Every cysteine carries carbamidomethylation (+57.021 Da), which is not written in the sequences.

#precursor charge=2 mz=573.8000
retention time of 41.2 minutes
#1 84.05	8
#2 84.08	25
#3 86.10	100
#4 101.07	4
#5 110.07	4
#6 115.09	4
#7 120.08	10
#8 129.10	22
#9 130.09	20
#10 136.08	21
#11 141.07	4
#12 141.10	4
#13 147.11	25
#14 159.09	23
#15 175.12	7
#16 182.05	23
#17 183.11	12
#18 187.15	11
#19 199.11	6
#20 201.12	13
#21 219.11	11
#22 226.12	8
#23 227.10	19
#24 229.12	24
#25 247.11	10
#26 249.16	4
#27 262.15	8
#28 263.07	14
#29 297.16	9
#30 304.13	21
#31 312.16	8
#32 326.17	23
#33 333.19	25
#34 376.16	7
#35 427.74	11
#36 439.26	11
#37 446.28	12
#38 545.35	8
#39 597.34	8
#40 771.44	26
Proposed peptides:
#1 LDM(+15.99)PEVLWK 0.99
Theoretical neutral mass: 1145.5791 Da | Share of listed intensity explained: 68% | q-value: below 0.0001 | From protein: Crooked neck-like protein 1 (CRNKL1, Q9BZJ0) | Residues: 672-680 | Neutral mass: 1145.585 Da | Order not shown by the fragments: L1-D2, P4-E5
Assigned peaks:
| m/z | ion |
|---|---|
| 147.11 | y1 |
| 333.19 | y2 |
| 446.28 | y3 |
| 545.35 | y4 |
| 771.44 | y6 |
| 229.12 | b2 |
| 376.16 | b3 |
| 129.10 | y1-H2O |
| 130.09 | y1-NH3 |
| 312.16 | b3-CH4SO |
| 201.12 | a2 |
| 199.11 | internal PE-CO |
| 227.10 | internal PE |
| 263.07 | internal DM(+15.99) |
| 326.17 | internal PEV |
| 439.26 | internal PEVL |
| 84.05 | immonium E-H2O |
| 84.08 | immonium K-NH3 |
| 86.10 | immonium L/I |
| 159.09 | immonium W |

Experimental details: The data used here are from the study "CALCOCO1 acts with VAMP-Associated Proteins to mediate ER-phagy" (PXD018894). Sample from Homo sapiens. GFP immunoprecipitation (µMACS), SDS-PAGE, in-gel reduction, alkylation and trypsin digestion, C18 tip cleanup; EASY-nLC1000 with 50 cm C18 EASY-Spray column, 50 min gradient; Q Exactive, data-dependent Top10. Sample details: strain: Flp-In T-REx HEK293; material: cell lysate; genotype: stable expression of EGFP-CALCOCO1; treatment: bait: EGFP-CALCOCO1; extract: GFP immunoprecipitate. The protease used was trypsin. MS instrument: Q Exactive | fragmentation: HCD.